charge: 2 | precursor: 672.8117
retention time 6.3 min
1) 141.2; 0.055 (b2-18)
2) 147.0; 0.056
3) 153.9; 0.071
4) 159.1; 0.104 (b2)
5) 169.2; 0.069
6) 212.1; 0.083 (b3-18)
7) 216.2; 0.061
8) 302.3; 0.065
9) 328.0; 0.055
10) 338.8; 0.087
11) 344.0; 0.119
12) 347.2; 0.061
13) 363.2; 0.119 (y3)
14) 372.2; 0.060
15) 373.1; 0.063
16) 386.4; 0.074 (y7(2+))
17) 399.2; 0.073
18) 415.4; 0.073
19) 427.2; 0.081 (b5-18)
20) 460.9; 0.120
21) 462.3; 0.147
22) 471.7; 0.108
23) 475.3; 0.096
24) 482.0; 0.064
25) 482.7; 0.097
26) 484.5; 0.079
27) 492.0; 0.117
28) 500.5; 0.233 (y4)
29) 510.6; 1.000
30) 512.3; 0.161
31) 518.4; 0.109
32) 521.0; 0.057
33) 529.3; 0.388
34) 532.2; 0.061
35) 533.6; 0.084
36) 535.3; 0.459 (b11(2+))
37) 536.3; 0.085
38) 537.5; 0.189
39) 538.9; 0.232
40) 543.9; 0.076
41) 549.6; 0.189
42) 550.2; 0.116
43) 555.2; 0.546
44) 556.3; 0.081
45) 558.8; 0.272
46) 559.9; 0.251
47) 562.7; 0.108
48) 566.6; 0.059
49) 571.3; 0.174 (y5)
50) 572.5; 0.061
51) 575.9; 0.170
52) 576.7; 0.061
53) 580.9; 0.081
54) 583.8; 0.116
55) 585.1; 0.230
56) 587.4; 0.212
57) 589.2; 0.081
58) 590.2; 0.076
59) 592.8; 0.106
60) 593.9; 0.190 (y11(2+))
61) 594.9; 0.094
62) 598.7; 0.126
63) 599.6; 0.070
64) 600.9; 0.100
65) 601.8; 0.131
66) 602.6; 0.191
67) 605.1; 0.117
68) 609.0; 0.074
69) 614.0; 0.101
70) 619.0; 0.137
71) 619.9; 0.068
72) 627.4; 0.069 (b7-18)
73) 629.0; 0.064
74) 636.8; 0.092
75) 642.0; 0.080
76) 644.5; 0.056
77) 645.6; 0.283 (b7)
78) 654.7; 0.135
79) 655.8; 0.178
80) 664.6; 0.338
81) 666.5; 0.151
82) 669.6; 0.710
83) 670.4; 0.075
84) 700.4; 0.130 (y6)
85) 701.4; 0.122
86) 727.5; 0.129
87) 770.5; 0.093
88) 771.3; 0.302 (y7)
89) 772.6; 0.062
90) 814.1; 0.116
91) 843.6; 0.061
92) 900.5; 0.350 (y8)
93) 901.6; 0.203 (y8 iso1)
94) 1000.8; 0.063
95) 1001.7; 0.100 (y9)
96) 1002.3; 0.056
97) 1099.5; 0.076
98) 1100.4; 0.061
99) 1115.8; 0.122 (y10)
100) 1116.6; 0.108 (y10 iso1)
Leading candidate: ASANTEAEAHSTR
Certainty: 0.99
Close rivals: -
PTMs: none
Calculated monoisotopic mass: 1343.6066 Da
Precursor error: +1.7 ppm
Explained intensity: 23%
Bond coverage: 10 of 12
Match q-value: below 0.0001
Order not fixed by the main ion series: A1-S2, T12-R13

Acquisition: The material is from Toxoplasma gondii. Proteins were digested with trypsin. The experiment used Orbitrap Eclipse as its mass spectrometer. Fragment masses are of low resolution, good to about 0.5 m/z.